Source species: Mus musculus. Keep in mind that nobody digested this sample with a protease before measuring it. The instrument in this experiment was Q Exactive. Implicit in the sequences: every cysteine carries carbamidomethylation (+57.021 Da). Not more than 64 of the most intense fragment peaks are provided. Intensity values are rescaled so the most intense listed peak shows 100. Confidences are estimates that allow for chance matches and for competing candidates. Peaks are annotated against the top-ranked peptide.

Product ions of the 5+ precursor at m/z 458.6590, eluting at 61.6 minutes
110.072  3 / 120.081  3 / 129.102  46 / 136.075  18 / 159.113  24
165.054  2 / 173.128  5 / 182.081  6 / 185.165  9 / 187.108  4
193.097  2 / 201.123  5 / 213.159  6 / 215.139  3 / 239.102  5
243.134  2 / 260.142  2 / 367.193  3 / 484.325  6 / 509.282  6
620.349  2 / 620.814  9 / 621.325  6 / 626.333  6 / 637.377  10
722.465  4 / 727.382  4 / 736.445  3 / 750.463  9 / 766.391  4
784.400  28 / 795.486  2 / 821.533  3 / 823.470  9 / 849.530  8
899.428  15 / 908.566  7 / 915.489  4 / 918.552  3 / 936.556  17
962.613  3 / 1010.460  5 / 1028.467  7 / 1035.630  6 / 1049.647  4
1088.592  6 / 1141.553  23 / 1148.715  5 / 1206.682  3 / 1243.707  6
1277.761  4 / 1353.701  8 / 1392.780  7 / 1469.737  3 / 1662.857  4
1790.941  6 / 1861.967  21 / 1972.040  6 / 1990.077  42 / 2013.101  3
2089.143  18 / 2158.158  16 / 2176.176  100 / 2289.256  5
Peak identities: {"182.08": "y1", "239.10": "y2", "367.19": "y3", "626.33": "y5", "727.38": "y6", "243.13": "y6+++", "784.40": "y7", "899.43": "y8", "1028.47": "y9", "1141.55": "y10", "620.81": "y11++", "1353.70": "y12", "1662.86": "y15", "1790.94": "y16", "1861.97": "y17", "621.33": "y17+++", "1990.08": "y18", "2089.14": "y19", "2176.18": "y20", "1088.59": "y20++", "201.12": "b2", "936.56": "b9", "1049.65": "b10", "1148.72": "b11", "766.39": "y7-H2O", "1010.46": "y9-H2O", "2158.16": "y20-H2O", "918.55": "b9-H2O", "823.47": "b16-H2O++", "173.13": "a2", "908.57": "a9", "2289.26": "p", "159.11": "internal SV-CO", "185.17": "internal IV-CO", "187.11": "internal SV", "213.16": "internal IV", "260.14": "internal KM", "110.07": "imm H", "136.08": "imm Y"}
Best hit: LSVKAKTAHIVLEDGTKMKGY 0.99
Formula: C102H173N27O30S; Calculated monoisotopic mass: 2288.2562 Da; Mass error: +1.0 ppm; Explained intensity: 75%; Cleavages seen: 17 of 20; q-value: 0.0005; Source protein: Carbamoyl-phosphate synthase [ammonia], mitochondrial (Cps1, Q8C196); Organism: Mus musculus; Observed mass: 2288.259 Da; Order taken from the database: T7-H9, K17-M18